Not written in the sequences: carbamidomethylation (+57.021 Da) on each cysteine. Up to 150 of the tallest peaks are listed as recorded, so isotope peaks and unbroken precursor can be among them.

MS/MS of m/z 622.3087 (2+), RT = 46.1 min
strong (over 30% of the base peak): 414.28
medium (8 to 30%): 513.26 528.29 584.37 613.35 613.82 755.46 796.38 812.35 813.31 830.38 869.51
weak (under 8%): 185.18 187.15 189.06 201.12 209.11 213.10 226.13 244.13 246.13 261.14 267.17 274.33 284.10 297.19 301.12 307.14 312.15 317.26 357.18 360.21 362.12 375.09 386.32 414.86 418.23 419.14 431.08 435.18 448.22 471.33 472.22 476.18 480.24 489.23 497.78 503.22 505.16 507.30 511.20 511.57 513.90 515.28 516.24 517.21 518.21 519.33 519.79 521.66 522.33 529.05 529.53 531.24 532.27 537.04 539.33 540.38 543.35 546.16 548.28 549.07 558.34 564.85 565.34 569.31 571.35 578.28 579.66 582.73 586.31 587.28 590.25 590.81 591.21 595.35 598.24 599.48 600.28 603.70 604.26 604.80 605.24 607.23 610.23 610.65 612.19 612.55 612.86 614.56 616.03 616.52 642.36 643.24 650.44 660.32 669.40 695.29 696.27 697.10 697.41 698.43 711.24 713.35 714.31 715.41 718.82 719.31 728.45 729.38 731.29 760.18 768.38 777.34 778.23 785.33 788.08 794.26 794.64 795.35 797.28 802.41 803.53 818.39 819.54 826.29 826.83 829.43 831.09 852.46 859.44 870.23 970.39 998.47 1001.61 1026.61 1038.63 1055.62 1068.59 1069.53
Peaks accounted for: 414.28 is y4+; 513.26 is y5+; 584.37 is y6+; 698.43 is y7+; 755.46 is y8+; 869.51 is y9+; 489.23 is b4+; 660.32 is b6+; 731.29 is b7+; 830.38 is b8+; 1069.53 is b11+; 357.18 is b3-H2O+; 642.36 is b6-H2O+; 713.35 is b7-H2O+; 714.31 is b7-NH3+; 812.35 is b8-H2O+; 813.31 is b8-NH3+; 528.29 is b5-H2O+ or y10++; 613.35 is precursor-H2O++; 715.41 is b7-NH3+ 13C
Call: TSWNGNAVPAAR
Confidence: 99%
Other contenders: -
Monoisotopic mass: 1242.6105 Da | Precursor error: -6.2 ppm | Matched intensity: 59% | Bond coverage: 7 of 11 | Source protein: Major vault protein (AB1Y20_020887, A0AB34JZD3) | Protein's organism: Prymnesium parvum | Measured neutral mass: 1242.603 Da | Order not shown by the fragments: T1-W3, P9-A11

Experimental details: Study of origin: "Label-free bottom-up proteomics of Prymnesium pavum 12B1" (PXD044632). Sample species: Prymnesium parvum. Conditions of this sample: strain: 12B1; material: lyophilized cell pellet; extract: tryptic peptides (urea/SDS lysate). Protease for the digest: trypsin. Acquisition: CID on Orbitrap Fusion. Fragment masses are of low resolution, good to about 0.5 m/z.